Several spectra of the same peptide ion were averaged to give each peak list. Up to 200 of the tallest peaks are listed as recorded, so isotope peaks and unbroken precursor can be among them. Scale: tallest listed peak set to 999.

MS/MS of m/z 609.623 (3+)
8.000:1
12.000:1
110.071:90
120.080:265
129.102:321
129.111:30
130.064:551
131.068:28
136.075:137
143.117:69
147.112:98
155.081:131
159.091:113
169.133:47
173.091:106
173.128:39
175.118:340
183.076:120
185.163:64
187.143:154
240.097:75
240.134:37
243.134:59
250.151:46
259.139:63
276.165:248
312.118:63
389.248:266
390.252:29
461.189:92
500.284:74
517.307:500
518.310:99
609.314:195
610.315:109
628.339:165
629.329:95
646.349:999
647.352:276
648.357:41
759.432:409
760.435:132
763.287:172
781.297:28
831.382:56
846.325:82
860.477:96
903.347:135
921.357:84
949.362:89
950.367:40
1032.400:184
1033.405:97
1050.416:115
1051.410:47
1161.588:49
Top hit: EAEY[Nitro]KDWTIEQITR
Assignment confidence: 99%
Other contenders: none found
Formula: C79H119N21O29
Matched intensity: 63%
Interpreted peaks:
mz,ion
175.118,y1
276.165,y2
389.248,y3
517.307,y4
646.349,y5
759.432,y6
860.477,y7
1161.588,y9
781.297,b6
259.139,y2-NH3
500.284,y4-NH3
250.151,y4-H2O(2+)
628.339,y5-H2O
629.329,y5-NH3
183.076,b2-H2O
312.118,b3-H2O
763.287,b6-H2O
949.362,b7-H2O
1050.416,b8-H2O
173.091,a2
243.134,internal IE
129.111,immonium R
136.075,immonium Y
159.091,immonium W
390.252,y3 M+1
518.310,y4 M+1
647.352,y5 M+1
648.357,y5 M+2
760.435,y6 M+1
950.367,b7-H2O M+1
1051.410,b8-H2O M+1

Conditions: The analysed material came from Escherichia coli. The method of fragmentation was HCD.